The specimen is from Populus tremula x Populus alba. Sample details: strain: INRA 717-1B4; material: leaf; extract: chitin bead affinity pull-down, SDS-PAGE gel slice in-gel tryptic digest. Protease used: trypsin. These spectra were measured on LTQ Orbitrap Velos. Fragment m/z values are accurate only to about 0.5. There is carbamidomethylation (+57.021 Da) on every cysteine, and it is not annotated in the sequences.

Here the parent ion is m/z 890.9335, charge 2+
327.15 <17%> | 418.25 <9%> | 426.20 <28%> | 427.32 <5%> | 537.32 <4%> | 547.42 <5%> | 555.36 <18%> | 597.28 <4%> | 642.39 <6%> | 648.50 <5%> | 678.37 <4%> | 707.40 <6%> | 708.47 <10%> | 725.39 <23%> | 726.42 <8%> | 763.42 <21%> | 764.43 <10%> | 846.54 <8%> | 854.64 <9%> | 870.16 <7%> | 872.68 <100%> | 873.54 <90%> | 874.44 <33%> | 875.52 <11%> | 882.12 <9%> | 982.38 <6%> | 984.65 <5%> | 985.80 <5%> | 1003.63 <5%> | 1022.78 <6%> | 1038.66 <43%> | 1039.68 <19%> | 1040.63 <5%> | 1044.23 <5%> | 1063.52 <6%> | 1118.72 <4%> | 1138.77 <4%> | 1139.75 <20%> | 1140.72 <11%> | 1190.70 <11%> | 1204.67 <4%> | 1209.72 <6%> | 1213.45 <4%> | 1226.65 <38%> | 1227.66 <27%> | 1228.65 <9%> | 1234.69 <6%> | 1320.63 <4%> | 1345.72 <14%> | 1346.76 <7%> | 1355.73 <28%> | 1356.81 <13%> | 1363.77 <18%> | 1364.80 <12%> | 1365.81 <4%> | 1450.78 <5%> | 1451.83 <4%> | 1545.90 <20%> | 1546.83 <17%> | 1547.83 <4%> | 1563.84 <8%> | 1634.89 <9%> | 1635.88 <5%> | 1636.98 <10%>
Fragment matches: 418.25 -> y(4), 547.42 -> y(5) +E, 648.50 -> y(6) +T, 763.42 -> y(7) +D, 1038.66 -> y(9) +FQ, 1139.75 -> y(10) +T, 1226.65 -> y(11) +S, 1355.73 -> y(12) +E, 678.37 -> y(12)(2+), 327.15 -> b(3) +(fo)-LNA, 426.20 -> b(4) +V, 555.36 -> b(5) +E, 642.39 -> b(6) +S, 1234.69 -> b(11), 1363.77 -> b(12) +E, 1450.78 -> b(13) +S, 1563.84 -> b(14) +I, 1634.89 -> b(15) +A, 1209.72 -> y(11)-NH3, 537.32 -> b(5)-H2O, 725.39 -> b(7)-H2O, 872.68 -> b(8)-H2O, 1345.72 -> b(12)-H2O, 1545.90 -> b(14)-H2O, 882.12 -> precursor-H2O(2+), 427.32 -> b(4)+i, 764.43 -> y(7)+i, 1039.68 -> y(9)+i, 1140.72 -> y(10)+i, 1227.66 -> y(11)+i, 1356.81 -> y(12)+i, 1364.80 -> b(12)+i, 1451.83 -> b(13)+i, 1635.88 -> b(15)+i
Rank 1: (fo)-LNAVESTFQDTESIAK, probability 85%
Mods: formylation on the N-terminus
Elemental formula: C76H121N19O30
Error: -0.1 ppm
Share of listed intensity explained: 65%
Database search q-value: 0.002
Precursor neutral mass: 1779.852 Da
Residues the ladder does not order: L1-A3, F8-Q9